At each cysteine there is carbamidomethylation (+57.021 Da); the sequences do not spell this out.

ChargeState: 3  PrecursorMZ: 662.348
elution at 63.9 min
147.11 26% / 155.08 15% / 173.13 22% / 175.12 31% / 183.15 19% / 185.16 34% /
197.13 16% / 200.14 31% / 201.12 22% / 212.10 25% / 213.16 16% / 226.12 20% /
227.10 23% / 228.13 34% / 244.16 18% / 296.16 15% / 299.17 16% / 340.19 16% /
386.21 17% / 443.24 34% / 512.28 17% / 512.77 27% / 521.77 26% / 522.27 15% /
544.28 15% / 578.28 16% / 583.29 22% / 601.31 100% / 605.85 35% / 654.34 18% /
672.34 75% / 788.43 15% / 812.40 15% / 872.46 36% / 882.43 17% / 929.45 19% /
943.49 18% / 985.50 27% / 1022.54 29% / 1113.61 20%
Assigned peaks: internal GP (155.08), internal SI-CO (173.13), y1 (175.12), internal NL-CO (200.14), internal SI (201.12), internal GPG (212.10), internal NL (228.13), b3-NH3 (296.16), internal NLA (299.17), y4 (386.21), y5 (443.24), b5 (512.28), y6 (544.28), y7-H2O (583.29), y7 (601.31), y8-H2O (654.34), y8 (672.34), y10 (872.46), b9 (929.45), y11 (943.49)
Peptide matches:
* QLAAQM(ox)GVNLASIAGTGPGGR (prob. 0.99)
Modified residues: oxidation on M6 | Elemental formula: C82H141N27O28S | Matched intensity: 57% | Source protein: Acetyltransferase component of pyruvate dehydrogenase complex (PANT1444_LOCUS9103, A0A7S0EIA6) | Position in protein: 147-167 | Order not fixed by the main ion series: Q1-Q5, M6-N9, S12-I13, P18-G20

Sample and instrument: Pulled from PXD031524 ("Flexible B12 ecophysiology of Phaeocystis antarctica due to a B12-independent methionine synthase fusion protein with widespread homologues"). This sample is of Phaeocystis antarctica origin. The study examines how the Antarctic haptophyte Phaeocystis antarctica responds to a matrix of iron and vitamin B12 conditions, testing whether it requires B12. Cultures were analysed by label-free shotgun proteomics with proteogenomics, which detected a B12-independent methionine synthase fusion protein (MetE-fusion). The protease used was trypsin. Spectra were acquired on Q Exactive.